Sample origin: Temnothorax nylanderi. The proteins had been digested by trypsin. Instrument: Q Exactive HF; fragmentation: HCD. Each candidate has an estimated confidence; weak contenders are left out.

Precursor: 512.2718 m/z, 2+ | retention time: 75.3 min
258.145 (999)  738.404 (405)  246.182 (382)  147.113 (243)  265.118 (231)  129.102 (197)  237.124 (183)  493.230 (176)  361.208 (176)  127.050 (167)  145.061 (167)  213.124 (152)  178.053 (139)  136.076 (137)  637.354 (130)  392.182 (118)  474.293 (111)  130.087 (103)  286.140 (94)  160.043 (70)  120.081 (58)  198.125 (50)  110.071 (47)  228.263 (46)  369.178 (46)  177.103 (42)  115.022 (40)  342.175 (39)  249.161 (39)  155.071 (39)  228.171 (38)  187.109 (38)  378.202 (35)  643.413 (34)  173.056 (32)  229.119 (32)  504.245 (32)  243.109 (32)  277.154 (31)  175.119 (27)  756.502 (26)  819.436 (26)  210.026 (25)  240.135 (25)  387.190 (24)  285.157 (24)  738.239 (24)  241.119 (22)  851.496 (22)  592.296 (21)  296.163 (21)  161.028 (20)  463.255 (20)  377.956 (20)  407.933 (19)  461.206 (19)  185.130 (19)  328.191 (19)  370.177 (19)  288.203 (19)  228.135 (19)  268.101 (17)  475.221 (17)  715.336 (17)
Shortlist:
* [Carbamidomethyl]-DLTYIDVK | 80%
* D[Carbamidomethyl]LTYIDVK | 5%
Source protein: Apolipophorins (DBV15_00558, A0A4S2KSG0); Residues: 1879-1886
Explained peaks, taking the likeliest candidate: 147.11 (y1) | 246.18 (y2) | 361.21 (y3) | 474.29 (y4) | 637.35 (y5) | 738.40 (y6) | 851.50 (y7) | 173.06 (b1) | 286.14 (b2) | 387.19 (b3) | 129.10 (y1-H2O) | 130.09 (y1-NH3) | 228.17 (y2-H2O) | 369.18 (b3-H2O) | 145.06 (a1) | 258.15 (a2) | 229.12 (ID internal) | 237.12 (TY-CO internal) | 249.16 (YI-CO internal) | 265.12 (TY internal) | 277.15 (YI internal) | 378.20 (LTY internal) | 392.18 (YID internal) | 493.23 (TYID internal) | 136.08 (imm(Y))